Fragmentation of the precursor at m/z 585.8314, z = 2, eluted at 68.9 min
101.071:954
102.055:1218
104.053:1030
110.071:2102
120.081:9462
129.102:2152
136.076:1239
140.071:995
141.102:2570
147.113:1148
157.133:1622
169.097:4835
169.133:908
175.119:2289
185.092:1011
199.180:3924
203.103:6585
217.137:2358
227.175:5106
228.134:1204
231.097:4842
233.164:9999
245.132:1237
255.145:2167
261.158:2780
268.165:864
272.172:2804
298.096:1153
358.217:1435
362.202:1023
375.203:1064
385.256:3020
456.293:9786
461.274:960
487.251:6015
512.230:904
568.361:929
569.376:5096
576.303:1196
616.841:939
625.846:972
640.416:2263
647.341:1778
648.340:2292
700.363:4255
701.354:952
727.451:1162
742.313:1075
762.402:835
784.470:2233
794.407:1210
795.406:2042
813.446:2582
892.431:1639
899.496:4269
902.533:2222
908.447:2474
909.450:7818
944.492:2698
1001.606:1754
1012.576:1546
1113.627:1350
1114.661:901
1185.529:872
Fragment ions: 487.251 (y4), 227.175 (b2), 700.363 (y7), 199.180 (a2), 261.158 (y2), 944.492 (y9), 813.446 (y8), 129.102 (y1-H2O), 358.217 (b3), 102.055 (imm E), 147.113 (y1), 104.053 (imm M)
Possible sequences: {"ILMLGGVPENK": 0.99}
Molecular formula: C52H91N13O15S | Theoretical neutral mass: 1169.6478 Da | Intensity explained: 21% | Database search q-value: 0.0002 | Stretches of unproven order: G5-V7, P8-E9
Probably co-isolated: FINFADVQSK/2 at m/z 584.80, with 362.202 (y3), 375.203 (b3), 461.274 (y4), 576.303 (y5), 647.341 (y6), 794.407 (y7), 908.447 (y8)

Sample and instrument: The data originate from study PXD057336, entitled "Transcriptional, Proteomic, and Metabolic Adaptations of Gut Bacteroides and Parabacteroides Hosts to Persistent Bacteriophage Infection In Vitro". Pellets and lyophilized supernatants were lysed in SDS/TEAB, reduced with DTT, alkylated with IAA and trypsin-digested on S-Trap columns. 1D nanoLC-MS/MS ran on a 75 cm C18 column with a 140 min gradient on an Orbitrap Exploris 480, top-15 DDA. The digest was prepared with trypsin. The mass spectrometer used was Orbitrap Exploris 480, with HCD as the fragmentation method.